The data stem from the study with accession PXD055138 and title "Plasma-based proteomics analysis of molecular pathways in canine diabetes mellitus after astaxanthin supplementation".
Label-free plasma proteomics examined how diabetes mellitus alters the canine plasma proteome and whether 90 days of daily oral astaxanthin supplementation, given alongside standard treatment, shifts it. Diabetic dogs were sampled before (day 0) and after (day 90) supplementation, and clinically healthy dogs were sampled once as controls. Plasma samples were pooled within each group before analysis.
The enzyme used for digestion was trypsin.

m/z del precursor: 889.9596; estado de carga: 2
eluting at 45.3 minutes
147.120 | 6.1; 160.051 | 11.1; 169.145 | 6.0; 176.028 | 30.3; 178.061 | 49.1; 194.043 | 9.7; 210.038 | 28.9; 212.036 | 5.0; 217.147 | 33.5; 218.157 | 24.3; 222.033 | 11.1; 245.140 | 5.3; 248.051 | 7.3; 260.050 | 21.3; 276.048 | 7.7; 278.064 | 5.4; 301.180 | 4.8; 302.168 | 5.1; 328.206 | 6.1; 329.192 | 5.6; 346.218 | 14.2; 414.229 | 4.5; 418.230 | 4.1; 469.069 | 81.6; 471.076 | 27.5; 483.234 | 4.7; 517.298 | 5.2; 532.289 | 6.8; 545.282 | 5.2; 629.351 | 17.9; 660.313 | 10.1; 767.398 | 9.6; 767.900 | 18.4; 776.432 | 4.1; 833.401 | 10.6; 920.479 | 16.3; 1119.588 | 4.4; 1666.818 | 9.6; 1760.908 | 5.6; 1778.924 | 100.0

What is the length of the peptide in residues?
Residue count: 17.

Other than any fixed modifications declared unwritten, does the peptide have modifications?
No, there is none to report.

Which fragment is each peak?
- y_1, 147.120
- a_2, 217.147
- y_2, 218.157
- b_2, 245.140
- b_3, 302.168
- y_3-H2O, 328.206
- y_3-NH3, 329.192
- y_3, 346.218
- y_4, 532.289
- b_6, 545.282
- y_5, 629.351
- b_7, 660.313
- y_15 2+, 767.900
- y_6, 776.432
- y_16 2+, 833.401
- y_8, 920.479
- y_10, 1119.588
- precursor, 1778.924

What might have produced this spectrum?
#1 IMGGSVDAKGSFPWQAK | very strong

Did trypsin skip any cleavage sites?
Missed after K9; count 1.